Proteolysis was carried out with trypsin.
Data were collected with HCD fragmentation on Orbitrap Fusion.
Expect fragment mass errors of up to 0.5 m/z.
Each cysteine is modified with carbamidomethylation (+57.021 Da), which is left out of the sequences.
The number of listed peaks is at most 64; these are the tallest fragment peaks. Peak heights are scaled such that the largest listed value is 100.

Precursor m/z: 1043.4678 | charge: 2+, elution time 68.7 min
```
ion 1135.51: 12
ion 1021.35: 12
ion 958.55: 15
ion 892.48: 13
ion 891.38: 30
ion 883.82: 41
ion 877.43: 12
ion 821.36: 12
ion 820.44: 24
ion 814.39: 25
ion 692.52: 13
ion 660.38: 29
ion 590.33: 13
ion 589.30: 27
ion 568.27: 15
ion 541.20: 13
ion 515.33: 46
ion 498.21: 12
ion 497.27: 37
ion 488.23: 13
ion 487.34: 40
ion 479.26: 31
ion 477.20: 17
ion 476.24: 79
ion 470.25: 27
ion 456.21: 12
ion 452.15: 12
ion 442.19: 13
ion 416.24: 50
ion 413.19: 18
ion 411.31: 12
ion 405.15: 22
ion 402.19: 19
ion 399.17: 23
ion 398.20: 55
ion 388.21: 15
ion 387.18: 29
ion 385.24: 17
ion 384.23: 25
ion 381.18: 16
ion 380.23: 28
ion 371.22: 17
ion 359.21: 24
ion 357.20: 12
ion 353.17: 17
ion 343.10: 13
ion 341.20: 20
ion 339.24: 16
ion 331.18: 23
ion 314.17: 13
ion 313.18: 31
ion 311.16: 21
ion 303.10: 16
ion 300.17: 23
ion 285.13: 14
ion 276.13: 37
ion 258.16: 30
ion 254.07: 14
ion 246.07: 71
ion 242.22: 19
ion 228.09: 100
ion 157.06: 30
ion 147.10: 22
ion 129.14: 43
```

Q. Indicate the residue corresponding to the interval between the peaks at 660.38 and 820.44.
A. The residue mass of cysteine (C) with carbamidomethylation is 160.03, which matches the gap of 160.06.

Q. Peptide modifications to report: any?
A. No reportable modification.

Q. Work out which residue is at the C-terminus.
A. Lysine (K)

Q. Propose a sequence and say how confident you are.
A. SSALGVADSYDEACALAEEK (99%)

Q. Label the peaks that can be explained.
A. y1-H2O at 129.14; y1 or a2 at 147.10; b2-H2O at 157.06; b3-H2O at 228.09; b3 at 246.07; y2-H2O at 258.16; y2 at 276.13; a4 at 331.18; b4-H2O at 341.20; b4 at 359.21; y3-H2O at 387.18; b5-H2O at 398.20; y3 at 405.15; b5 at 416.24; y4 at 476.24; y4 iso1 at 477.20; a6 at 487.34; b6-H2O at 497.27; b6-H2O iso1 at 498.21; b6 at 515.33; b7-H2O or y10 2+ at 568.27; y5 at 589.30; y5 iso1 at 590.33; y6 at 660.38; y7 at 820.44; y7 iso1 at 821.36; y8 at 891.38; y8 iso1 at 892.48; y10 at 1135.51

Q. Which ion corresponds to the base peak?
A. The ion b3-H2O gives the peak at m/z 228.09; it corresponds to the first 3 residues (SSA), charge 1+ after loss of water.